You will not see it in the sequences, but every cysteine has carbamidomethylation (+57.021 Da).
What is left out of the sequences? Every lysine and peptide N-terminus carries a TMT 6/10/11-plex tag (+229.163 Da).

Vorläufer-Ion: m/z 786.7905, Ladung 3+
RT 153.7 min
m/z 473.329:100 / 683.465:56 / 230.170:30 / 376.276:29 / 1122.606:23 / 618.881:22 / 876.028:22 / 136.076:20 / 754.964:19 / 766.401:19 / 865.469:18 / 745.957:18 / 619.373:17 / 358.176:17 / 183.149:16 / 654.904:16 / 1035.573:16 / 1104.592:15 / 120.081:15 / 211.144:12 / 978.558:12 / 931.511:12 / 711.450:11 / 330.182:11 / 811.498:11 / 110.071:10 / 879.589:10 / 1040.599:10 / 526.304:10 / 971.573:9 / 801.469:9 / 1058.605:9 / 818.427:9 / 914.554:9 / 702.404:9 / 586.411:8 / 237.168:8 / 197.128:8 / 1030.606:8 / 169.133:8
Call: LFEM(+15.99)VLGSPPYPVPLPK, confident, 99%
Monoisotopic mass: 2357.3475 Da
Bonds covered: 10 of 16
From protein: MICOS complex subunit MIC60 (IMMT, A0ABI7VZU1)
Location: 85-101
Organism: Felis catus
Ions assigned:
m/z 473.329:100 [y2] / 683.465:56 [y4] / 230.170:30 [intact tag] / 376.276:29 [y1] / 1122.606:23 [b8] / 618.881:22 [y9(2+)] / 876.028:22 [unknown] / 136.076:20 [imm Y] / 754.964:19 [unknown] / 766.401:19 [b4] / 865.469:18 [b5] / 745.957:18 [unknown] / 619.373:17 [unknown] / 358.176:17 [PPY internal] / 183.149:16 [PL-CO internal] / 654.904:16 [unknown] / 1035.573:16 [b7] / 1104.592:15 [b8-H2O] / 120.081:15 [imm F] / 211.144:12 [PL internal] / 978.558:12 [b6] / 931.511:12 [unknown] / 711.450:11 [unknown] / 330.182:11 [unknown] / 811.498:11 [unknown] / 110.071:10 [unknown] / 879.589:10 [y6] / 1040.599:10 [unknown] / 526.304:10 [unknown] / 971.573:9 [b7-CH4SO] / 801.469:9 [b5-CH4SO] / 1058.605:9 [b8-CH4SO] / 818.427:9 [unknown] / 914.554:9 [b6-CH4SO] / 702.404:9 [b4-CH4SO] / 586.411:8 [y3] / 237.168:8 [y2(2+)] / 197.128:8 [PV internal] / 1030.606:8 [unknown] / 169.133:8 [PV-CO internal]

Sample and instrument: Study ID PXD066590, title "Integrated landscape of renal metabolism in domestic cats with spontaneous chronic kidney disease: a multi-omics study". Sample species: Felis catus. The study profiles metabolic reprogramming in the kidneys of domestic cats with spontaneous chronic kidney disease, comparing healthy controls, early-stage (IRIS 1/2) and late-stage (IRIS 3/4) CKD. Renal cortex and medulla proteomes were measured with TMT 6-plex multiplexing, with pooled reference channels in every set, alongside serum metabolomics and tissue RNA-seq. Recorded for this sample: material: kidney medulla. enzyme=trypsin. Measured on Orbitrap Fusion Lumos.